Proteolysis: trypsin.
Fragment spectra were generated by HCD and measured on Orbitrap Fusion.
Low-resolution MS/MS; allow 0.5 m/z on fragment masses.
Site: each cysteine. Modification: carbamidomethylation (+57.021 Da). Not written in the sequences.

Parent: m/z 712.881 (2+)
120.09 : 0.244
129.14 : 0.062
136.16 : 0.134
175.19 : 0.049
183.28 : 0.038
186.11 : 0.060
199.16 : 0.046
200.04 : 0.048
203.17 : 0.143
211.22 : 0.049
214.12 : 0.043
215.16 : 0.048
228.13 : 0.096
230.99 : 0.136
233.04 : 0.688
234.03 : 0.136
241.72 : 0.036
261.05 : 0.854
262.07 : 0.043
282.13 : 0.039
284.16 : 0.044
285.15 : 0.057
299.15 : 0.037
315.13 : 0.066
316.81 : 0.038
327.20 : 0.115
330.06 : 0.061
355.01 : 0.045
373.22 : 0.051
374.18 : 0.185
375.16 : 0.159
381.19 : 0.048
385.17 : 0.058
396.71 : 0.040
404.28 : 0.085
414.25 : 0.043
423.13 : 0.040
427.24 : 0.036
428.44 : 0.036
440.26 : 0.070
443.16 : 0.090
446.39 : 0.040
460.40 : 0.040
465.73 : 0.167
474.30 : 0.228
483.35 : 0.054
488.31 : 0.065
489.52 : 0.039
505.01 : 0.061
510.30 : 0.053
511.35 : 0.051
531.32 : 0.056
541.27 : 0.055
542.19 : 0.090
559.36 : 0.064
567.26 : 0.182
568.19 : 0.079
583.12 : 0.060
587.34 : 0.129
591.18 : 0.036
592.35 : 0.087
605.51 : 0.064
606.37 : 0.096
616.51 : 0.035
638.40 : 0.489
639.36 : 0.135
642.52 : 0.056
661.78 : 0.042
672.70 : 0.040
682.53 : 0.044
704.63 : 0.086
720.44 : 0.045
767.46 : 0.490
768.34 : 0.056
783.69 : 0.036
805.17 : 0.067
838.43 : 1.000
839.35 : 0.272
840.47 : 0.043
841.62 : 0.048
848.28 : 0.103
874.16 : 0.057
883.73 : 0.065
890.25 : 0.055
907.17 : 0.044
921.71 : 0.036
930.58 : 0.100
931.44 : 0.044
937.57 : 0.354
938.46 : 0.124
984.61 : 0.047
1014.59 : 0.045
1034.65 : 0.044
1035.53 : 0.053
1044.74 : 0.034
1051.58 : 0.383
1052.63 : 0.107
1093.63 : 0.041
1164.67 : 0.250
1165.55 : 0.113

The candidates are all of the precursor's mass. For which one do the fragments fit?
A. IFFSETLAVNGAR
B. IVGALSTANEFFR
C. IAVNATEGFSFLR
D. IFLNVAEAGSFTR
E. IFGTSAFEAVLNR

Chosen: D (IFLNVAEAGSFTR). Ion matches (b and y): 8 for A, 6 for B, 3 for C, 15 for D and 6 for E.

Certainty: near certain, 99%
Marked peaks: 175.19: y(1); 423.13: y(3); 510.30: y(4); 567.26: y(5); 638.40: y(6); 767.46: y(7); 838.43: y(8); 937.57: y(9); 1051.58: y(10); 1164.67: y(11); 261.05: b(2); 374.18: b(3); 488.31: b(4); 587.34: b(5); 984.61: b(10)-H2O; 233.04: a(2); 559.36: a(5); 120.09: imm. F; 568.19: y(5) iso1; 639.36: y(6) iso1; 768.34: y(7) iso1; 839.35: y(8) iso1; 938.46: y(9) iso1; 1052.63: y(10) iso1; 1165.55: y(11) iso1